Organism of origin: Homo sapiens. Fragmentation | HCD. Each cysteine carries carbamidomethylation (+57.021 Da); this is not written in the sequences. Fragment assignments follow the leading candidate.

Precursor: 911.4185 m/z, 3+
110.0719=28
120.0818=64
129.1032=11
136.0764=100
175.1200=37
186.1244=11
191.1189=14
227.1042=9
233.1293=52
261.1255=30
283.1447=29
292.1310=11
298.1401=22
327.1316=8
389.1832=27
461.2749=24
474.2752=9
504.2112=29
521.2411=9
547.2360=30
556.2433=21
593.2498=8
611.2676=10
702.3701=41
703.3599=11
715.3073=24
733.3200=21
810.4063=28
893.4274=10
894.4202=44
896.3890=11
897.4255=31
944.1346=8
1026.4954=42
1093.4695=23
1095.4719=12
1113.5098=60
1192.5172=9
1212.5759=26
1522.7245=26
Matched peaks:
461.2749,y4
810.4063,y7 +FSD
897.4255,y8 +S
1026.4954,y9 +E
1113.5098,y10 +S
1212.5759,y11 +V
1522.7245,y13 +YF
261.1255,b2 +PY
389.1832,b3 +Q
504.2112,b4 +D
733.3200,b6 +QT
896.3890,b7 +Y
129.1032,y1-H2O
715.3073,b6-H2O
1093.4695,b9-H2O
1192.5172,b10-H2O
233.1293,a2
292.1310,int. YQ
521.2411,int. QTYQ
120.0818,Imm-F
136.0764,Imm-Y
Candidate: PYQDQTYQSVYFVSESFSDAKDK [0.99]
Mods: none
Formula: C123H174N28O43
Backbone bonds with an ion: 12 of 22
From protein: Tyrosine 3-monooxygenase (TH, P07101)
Position in protein: 452-474
Organism: Homo sapiens
Measured neutral mass: 2731.234 Da
Order not fixed by the main ion series: P1-Y2, Q5-T6, Q8-V10, Y11-F12, F17-D19, A20-K23